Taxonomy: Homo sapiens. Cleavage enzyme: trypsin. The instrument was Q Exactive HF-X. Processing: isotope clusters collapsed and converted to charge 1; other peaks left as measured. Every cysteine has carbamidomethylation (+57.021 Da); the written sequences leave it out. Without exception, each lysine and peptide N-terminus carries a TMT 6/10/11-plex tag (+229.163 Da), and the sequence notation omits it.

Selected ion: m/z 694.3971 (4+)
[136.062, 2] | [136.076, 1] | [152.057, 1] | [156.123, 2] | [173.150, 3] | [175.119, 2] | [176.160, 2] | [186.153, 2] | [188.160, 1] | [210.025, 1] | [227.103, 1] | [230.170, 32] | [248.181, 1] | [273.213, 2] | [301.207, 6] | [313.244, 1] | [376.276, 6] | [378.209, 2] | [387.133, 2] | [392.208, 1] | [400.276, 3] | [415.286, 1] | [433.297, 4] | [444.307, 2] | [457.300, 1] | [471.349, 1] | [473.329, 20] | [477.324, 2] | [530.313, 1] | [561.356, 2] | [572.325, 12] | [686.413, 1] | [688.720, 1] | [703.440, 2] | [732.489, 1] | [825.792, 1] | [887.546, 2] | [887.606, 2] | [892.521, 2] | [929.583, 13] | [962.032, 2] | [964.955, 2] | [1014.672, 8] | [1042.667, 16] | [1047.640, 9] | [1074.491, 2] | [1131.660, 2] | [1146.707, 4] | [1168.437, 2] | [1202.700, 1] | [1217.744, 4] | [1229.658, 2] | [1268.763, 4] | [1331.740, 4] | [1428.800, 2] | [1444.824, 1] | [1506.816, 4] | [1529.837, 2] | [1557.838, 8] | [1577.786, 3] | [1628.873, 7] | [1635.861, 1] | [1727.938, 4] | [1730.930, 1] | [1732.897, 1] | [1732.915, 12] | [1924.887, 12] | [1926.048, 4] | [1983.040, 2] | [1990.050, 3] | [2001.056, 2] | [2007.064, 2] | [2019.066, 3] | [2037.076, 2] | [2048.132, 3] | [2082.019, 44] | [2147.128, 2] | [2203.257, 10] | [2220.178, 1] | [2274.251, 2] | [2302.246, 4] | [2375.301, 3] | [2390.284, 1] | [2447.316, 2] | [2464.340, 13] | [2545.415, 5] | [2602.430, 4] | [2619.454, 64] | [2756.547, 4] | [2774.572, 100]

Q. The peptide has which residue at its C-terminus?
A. The residue is lysine (K).

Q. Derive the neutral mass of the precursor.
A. In daltons, 2773.559, from (m/z − 1.00728) × 4.

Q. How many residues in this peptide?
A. It contains 17 residues.

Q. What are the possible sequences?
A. AVGDKLPECEAVCGKPK (very high)

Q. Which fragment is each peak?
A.
230.170: tag ion
273.213: a1
301.207: b1
376.276: y1
387.133: int. PEC
400.276: b2
444.307: y4^2
457.300: b3
473.329: y2
530.313: int. GDK
561.356: b7-18^2
572.325: b4
887.606: y4
929.583: b5
1014.672: a6
1042.667: b6
1047.640: y5
1146.707: y6
1217.744: y7
1268.763: b8
1428.800: b9
1506.816: y9
1529.837: a10
1557.838: b10
1628.873: b11
1635.861: y10
1727.938: b12
1732.915: y11
2203.257: y13
2274.251: a15
2302.246: b15
2375.301: y15
2774.572: parent

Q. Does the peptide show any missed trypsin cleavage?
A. No cut occurred after K5, so the count is 1.